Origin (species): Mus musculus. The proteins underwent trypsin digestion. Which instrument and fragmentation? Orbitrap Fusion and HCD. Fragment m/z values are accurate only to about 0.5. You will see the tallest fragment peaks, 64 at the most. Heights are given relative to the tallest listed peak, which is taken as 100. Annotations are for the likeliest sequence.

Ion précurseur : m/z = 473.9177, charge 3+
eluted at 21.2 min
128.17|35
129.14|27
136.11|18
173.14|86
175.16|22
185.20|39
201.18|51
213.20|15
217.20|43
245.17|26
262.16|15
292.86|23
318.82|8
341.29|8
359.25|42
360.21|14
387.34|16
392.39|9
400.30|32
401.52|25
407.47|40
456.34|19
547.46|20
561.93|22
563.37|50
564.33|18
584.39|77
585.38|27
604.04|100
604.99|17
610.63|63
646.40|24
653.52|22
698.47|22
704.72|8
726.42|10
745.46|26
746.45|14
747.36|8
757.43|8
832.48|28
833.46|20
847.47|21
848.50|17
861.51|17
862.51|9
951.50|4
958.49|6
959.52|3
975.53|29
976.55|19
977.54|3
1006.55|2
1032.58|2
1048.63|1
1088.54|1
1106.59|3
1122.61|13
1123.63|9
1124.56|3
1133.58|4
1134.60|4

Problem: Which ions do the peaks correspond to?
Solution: 400.30 is y3 +PRK; 584.39 is y5 +PS; 292.86 is y5(2+); 698.47 is y6 +N; 861.51 is y7 +Y; 975.53 is y8 +N; 1122.61 is y9 +F; 561.93 is y9(2+); 610.63 is y10(2+) +P; 407.47 is y10(3+); 201.18 is b2 +VT; 958.49 is y8-17; 173.14 is a2; 136.11 is immonium Y; 585.38 is y5 M+1; 862.51 is y7 M+1; 959.52 is y8-17 M+1; 976.55 is y8 M+1; 1123.63 is y9 M+1

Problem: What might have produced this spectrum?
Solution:
1. VTPFNYNPSPRK - 0.99

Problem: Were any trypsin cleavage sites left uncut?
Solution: Cleavage was missed after R11, for a total of 1.

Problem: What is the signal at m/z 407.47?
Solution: m/z 407.47 is y10(3+): the last 10 residues (PFNYNPSPRK), charge 3+.

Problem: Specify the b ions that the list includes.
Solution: b2.